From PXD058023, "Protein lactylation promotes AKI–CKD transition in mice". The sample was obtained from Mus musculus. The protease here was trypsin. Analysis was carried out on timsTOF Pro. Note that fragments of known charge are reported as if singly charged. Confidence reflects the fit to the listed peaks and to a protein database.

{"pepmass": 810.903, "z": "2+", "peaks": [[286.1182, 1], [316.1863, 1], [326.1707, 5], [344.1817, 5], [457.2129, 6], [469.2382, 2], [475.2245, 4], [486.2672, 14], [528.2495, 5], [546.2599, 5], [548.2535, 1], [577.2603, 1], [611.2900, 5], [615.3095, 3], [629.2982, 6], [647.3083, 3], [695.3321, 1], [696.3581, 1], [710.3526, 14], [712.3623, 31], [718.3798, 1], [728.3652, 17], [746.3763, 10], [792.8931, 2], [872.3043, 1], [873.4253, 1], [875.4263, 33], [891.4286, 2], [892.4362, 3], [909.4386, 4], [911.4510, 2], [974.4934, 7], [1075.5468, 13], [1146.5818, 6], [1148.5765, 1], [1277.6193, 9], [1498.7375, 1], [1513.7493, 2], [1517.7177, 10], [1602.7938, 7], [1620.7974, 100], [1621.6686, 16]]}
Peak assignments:
y4 486.2672
y5 615.3095
y6 712.3623
y7 875.4263
y8 974.4934
y9 1075.5468
y10 1146.5818
y11 1277.6193
b2 344.1817
b3 475.2245
b4 546.2599
b5 647.3083
b6 746.3763
b7 909.4386
y4-NH3 469.2382
y6-NH3 695.3321
b2-H2O 326.1707
b3-H2O 457.2129
b4-H2O 528.2495
b5-H2O 629.2982
b6-H2O 728.3652
b7-H2O 891.4286
a2 316.1863
a6 718.3798
prec 1620.7974
Putative peptide: EK[hydroxyisobutyryl]MATVYPEPQNK - 0.90
Mods: hydroxyisobutyrylation on K2
Chemical formula: C71H113N17O24S
Monoisotopic mass: 1619.7865 Da
Intensity explained: 81%
Bonds covered: 8 of 12
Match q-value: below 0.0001
Source protein: NADP-dependent malic enzyme (Me1, P06801)
Organism: Mus musculus
Residues the ladder does not order: E1-K2, P10-K13